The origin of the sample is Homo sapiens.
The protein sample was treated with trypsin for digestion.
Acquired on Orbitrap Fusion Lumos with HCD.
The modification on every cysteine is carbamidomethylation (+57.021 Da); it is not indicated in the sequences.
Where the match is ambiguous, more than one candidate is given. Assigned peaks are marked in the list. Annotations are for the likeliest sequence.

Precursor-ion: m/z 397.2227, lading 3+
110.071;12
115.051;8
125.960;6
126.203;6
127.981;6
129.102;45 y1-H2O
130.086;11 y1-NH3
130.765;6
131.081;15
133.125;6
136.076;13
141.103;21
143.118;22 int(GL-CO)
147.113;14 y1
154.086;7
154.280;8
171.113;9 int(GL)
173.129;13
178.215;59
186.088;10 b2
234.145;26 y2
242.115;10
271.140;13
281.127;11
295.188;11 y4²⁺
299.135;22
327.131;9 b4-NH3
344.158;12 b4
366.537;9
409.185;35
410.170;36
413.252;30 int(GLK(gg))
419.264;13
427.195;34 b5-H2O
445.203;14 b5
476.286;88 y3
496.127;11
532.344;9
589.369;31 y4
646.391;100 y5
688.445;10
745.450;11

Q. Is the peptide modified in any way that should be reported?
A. Yes, it carries a diglycine remnant of ubiquitin on K9.

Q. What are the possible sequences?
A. QGSATVGLK(gg)SK - 99%

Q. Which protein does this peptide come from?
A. Proteasome subunit alpha type-1 (PSMA1, P25786), residues 31 to 41.